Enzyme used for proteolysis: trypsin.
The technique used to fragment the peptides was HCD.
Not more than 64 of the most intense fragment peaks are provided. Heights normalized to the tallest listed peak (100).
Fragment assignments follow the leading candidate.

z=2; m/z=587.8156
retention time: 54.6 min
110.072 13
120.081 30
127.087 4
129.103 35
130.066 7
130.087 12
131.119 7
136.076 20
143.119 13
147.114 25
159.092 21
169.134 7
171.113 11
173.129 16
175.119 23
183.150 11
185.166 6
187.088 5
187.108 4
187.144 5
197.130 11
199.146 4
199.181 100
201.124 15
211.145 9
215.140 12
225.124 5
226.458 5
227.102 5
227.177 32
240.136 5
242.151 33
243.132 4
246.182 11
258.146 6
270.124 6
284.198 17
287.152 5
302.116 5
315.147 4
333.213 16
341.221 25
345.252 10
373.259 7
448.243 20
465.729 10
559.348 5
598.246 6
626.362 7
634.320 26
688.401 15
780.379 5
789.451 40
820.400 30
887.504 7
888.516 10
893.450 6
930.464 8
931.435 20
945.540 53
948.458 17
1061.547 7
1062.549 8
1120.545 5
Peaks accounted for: 147.114 [y1]; 246.182 [y2]; 333.213 [y3]; 448.243 [y4]; 634.320 [y5]; 820.400 [y6]; 948.458 [y7]; 1061.547 [y8]; 227.177 [b2]; 129.103 [y1-H2O]; 130.087 [y1-NH3]; 930.464 [y7-H2O]; 931.435 [y7-NH3]; 465.729 [y7-H2O 2+]; 199.181 [a2]; 159.092 [immonium W]; 1062.549 [y8 M+1]
Hits:
1) ILQWWDSVK (prob. 99%)
Mods: none | Chemical formula: C57H83N13O14 | Monoisotopic mass: 1173.6182 Da | Share of listed intensity explained: 43% | Backbone bonds with an ion: 8 of 8 | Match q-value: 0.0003
Likely co-fragmented peptide: LLGVTSLDVVR [z=2] - 175.119 [y1]; 284.198 [b3]; 373.259 [y3]; 688.401 [y6]; 789.451 [y7]; 888.516 [y8]; 945.540 [y9]